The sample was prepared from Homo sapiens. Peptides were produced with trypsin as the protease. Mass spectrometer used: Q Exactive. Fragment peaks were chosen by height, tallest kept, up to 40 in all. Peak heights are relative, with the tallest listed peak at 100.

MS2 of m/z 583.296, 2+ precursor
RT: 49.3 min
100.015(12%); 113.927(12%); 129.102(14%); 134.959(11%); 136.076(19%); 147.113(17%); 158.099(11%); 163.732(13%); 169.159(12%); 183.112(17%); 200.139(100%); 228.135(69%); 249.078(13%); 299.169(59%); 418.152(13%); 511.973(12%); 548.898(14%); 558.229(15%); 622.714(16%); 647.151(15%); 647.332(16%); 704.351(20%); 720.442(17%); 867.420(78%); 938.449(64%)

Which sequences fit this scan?
1. NLAYGEEK(gg)K (prob. 98%)

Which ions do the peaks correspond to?
y1-H2O at 129.10, imm. Y at 136.08, y1 at 147.11, a2 at 200.14, b2 at 228.14, b3 at 299.17, y4 at 647.33, y5 at 704.35, y6 at 867.42, y7 at 938.45

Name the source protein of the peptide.
Synaptotagmin-like protein 3 (SYTL3, Q4VX76), residues 332 to 340.